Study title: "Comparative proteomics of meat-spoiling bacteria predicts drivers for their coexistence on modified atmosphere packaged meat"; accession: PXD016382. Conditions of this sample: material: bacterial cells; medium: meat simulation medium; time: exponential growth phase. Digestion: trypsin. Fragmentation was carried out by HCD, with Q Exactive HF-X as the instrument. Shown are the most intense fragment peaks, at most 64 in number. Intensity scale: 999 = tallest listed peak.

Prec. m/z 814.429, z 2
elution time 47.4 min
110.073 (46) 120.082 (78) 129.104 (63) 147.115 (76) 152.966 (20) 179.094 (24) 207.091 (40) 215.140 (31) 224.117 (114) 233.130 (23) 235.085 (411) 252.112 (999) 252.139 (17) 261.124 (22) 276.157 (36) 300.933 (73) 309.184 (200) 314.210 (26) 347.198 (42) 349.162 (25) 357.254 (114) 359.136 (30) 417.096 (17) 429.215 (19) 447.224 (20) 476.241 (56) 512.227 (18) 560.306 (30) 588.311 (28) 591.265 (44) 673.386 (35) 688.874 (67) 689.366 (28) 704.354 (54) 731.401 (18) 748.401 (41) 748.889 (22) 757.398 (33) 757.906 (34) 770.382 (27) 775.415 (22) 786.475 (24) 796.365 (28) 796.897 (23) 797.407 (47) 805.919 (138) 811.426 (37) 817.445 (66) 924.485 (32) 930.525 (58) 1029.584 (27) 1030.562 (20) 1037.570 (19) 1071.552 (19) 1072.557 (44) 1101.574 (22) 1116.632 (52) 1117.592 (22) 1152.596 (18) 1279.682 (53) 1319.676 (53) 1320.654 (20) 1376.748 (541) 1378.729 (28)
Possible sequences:
1. NHPYSVILLDEAEK (very high)
Theoretical neutral mass: 1626.8253 Da
Intensity explained: 73%
Bond coverage: 13 of 13
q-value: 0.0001
Residues the ladder does not order: none
Peak identities: b2 252.112, y12 1376.748, b2-NH3 235.085, precursor-NH3++ 805.919, a2 224.117, y1 147.115, y12++ 688.874, y7 817.445, y1-H2O 129.104, y8 930.525, y4 476.241, y6 704.354, y11 1279.682, y10 1116.632, Imm-H 110.073, y5 591.265, y3 347.198, y13-H2O++ 748.401, b7 811.426, y2 276.157, y13++ isotope 757.906, y13++ 757.398, b8 924.485, y9 1029.584, b3 349.162, internal-PY-CO 233.130, y13-NH3++ 748.889, internal-PY 261.124, internal-PYSV 447.224, b9 1037.570, b4 512.227, b10 1152.596